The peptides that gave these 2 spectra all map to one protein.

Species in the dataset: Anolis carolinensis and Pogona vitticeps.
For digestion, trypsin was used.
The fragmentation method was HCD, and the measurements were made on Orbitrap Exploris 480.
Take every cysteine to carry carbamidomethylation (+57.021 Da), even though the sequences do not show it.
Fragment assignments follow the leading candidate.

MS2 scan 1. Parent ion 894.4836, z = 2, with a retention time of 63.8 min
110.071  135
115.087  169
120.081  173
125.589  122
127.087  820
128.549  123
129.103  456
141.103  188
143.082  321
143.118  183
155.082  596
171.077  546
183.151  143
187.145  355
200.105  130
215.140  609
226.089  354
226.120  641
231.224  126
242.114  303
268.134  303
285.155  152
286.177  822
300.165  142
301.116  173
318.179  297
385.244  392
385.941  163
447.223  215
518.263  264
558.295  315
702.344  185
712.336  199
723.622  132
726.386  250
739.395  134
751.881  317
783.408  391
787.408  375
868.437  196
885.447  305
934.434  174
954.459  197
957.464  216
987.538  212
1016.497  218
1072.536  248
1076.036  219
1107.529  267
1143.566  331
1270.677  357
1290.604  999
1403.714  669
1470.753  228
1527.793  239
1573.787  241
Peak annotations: 318.179 -> y4, 447.223 -> y5, 518.263 -> y6, 957.464 -> y10, 1290.604 -> y13, 1403.714 -> y14, 702.344 -> y14²⁺, 751.881 -> y15²⁺, 1573.787 -> y16, 787.408 -> y16²⁺, 215.140 -> b2, 286.177 -> b3, 385.244 -> b4, 1270.677 -> b12, 1470.753 -> b14, 1527.793 -> b15, 129.103 -> y1-H2O, 300.165 -> y4-H2O, 187.145 -> a2, 885.447 -> precursor-H2O²⁺, 301.116 -> int EGGG, 120.081 -> imm F
Sequences that fit:
#1 TLAVLFADRPADAEGGGK, probability 90%

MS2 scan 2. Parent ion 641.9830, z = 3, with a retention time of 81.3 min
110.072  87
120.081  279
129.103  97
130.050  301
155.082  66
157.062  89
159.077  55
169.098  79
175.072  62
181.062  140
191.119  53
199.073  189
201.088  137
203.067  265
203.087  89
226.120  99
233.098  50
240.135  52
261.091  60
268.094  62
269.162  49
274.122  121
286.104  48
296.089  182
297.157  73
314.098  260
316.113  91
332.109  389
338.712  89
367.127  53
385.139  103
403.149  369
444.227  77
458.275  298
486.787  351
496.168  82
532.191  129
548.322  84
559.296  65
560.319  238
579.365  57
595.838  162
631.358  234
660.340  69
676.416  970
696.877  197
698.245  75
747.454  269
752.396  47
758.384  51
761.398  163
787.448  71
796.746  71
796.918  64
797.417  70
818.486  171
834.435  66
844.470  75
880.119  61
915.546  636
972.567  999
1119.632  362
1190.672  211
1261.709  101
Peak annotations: 579.365 -> y4, 676.416 -> y5, 338.712 -> y5²⁺, 747.454 -> y6, 818.486 -> y7, 915.546 -> y8, 458.275 -> y8²⁺, 972.567 -> y9, 486.787 -> y9²⁺, 1119.632 -> y10, 560.319 -> y10²⁺, 1190.672 -> y11, 595.838 -> y11²⁺, 1261.709 -> y12, 631.358 -> y12²⁺, 696.877 -> y13²⁺, 761.398 -> y14²⁺, 796.918 -> y15²⁺, 130.050 -> b1, 332.109 -> b3, 403.149 -> b4, 532.191 -> b5, 129.103 -> y1-H2O, 752.396 -> y14-H2O²⁺, 199.073 -> b2-H2O, 314.098 -> b3-H2O, 385.139 -> b4-H2O, 155.082 -> int GP, 169.098 -> int PA, 175.072 -> int SD-CO, 201.088 -> int AE, 203.067 -> int SD, 203.087 -> int MA, 226.120 -> int GPA, 233.098 -> int EM-CO, 240.135 -> int PAA, 261.091 -> int EM, 274.122 -> int MAA, 297.157 -> int GPAA, 316.113 -> int DAE, 120.081 -> imm F, 797.417 -> y15²⁺ isotope
Sequences that fit:
#1 [Acetyl]-SSDAEMAAFGPAAPYLRK, probability 99%

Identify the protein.
Myosin-4-like (LOC110075078, A0A6J0SZ37, Pogona vitticeps).